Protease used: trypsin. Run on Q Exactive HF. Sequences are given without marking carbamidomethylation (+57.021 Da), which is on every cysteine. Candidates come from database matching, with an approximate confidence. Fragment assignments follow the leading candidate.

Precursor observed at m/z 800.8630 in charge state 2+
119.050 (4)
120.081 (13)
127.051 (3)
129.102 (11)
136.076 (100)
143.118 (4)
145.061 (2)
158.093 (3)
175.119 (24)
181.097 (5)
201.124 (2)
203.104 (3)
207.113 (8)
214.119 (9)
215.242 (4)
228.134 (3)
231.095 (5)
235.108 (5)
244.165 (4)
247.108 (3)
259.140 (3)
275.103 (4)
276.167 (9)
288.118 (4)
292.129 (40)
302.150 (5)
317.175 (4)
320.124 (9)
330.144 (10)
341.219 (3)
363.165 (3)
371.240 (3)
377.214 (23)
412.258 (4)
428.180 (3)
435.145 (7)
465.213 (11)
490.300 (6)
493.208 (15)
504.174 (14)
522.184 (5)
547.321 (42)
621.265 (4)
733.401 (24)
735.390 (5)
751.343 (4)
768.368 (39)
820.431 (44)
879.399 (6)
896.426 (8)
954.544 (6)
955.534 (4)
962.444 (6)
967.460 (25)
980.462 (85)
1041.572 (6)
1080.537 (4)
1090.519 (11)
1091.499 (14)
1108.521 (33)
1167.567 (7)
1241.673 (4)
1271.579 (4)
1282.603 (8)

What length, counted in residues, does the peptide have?
Its length is 13 residues.

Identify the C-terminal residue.
Arginine (R)

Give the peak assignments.
mz,ion
175.119,y1 +R
276.167,y2 +T
377.214,y3 +T
490.300,y4 +L
547.321,y5 +G
733.401,y6 +W
820.431,y7 +S
980.462,y8 +C
1108.521,y9 +Q
1271.579,y10 +Y
330.144,b3 +(pyro)-QFA
493.208,b4 +Y
621.265,b5 +Q
158.093,y1-NH3
259.140,y2-NH3
962.444,y8-H2O
1090.519,y9-H2O
1091.499,y9-NH3
302.150,a3
465.213,a4
203.104,int TT
207.113,int AY-CO
235.108,int AY
292.129,int YQ
363.165,int AYQ
120.081,imm F
136.076,imm Y

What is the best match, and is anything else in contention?
(pyro)-QFAYQCSWGLTTR [secure, 99%]

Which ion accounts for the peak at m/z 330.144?
Peak at m/z 330.144, assigned b3: the first 3 residues (QFA), charge 1+.

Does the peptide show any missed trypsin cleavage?
None.

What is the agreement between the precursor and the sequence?
A theoretical m/z of 800.8643 puts the error at -1.6 ppm.

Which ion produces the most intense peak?
At m/z 136.076 the ion is imm Y, which denotes the immonium ion of tyrosine.